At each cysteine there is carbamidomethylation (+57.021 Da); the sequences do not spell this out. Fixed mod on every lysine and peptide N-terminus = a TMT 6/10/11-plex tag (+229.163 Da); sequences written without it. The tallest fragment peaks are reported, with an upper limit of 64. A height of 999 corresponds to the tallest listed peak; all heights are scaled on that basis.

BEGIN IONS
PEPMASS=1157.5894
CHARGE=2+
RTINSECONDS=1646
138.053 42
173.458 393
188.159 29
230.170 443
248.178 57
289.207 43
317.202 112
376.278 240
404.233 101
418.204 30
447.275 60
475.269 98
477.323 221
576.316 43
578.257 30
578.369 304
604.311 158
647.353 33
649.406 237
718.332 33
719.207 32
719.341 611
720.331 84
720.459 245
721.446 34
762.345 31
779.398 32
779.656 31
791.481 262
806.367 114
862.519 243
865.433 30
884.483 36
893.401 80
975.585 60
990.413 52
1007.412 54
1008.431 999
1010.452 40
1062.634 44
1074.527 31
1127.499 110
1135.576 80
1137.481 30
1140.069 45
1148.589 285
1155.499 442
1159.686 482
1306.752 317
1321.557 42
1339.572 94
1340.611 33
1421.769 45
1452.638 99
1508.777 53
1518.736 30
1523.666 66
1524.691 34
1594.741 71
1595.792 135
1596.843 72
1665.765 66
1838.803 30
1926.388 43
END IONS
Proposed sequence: SSAEDSSDFPSLAAAATTK
Confidence: near certain, 99%
Formula: C93[13C]8H162N22[15N]2O37
Calculated monoisotopic mass: 2313.1742 Da
Error: -4.3 ppm
Cleavages seen: 18 of 18
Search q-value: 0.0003
Source protein: Eukaryotic translation initiation factor 4B3 (EIF4B3, Q9SZP8)
Residues: 37-55
Organism: Arabidopsis thaliana
Residues whose order the peaks leave open: none
Marked peaks: whole tag at 230.170, a1 at 289.207, b1 at 317.202, y1 at 376.278, b2 at 404.233, a3 at 447.275, b3 at 475.269, y2 at 477.323, a4 at 576.316, y3 at 578.369, b4 at 604.311, y4 at 649.406, b5 at 719.341, y6 at 791.481, b6 at 806.367, y7 at 862.519, b7 at 893.401, b8-H2O at 990.413, b8 at 1008.431, y9 at 1062.634, a9 at 1127.499, b9-H2O at 1137.481, precursor-H2O++ at 1148.589, b9 at 1155.499, y10 at 1159.686, y11 at 1306.752, b11-H2O at 1321.557, b11 at 1339.572, y12 at 1421.769, b14 at 1594.741, b15 at 1665.765

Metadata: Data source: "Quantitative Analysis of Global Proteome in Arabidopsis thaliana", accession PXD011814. Sample origin: Arabidopsis thaliana. Sample details: material: seedling. For digestion, trypsin was used. Fragmentation: HCD; instrument: Q Exactive.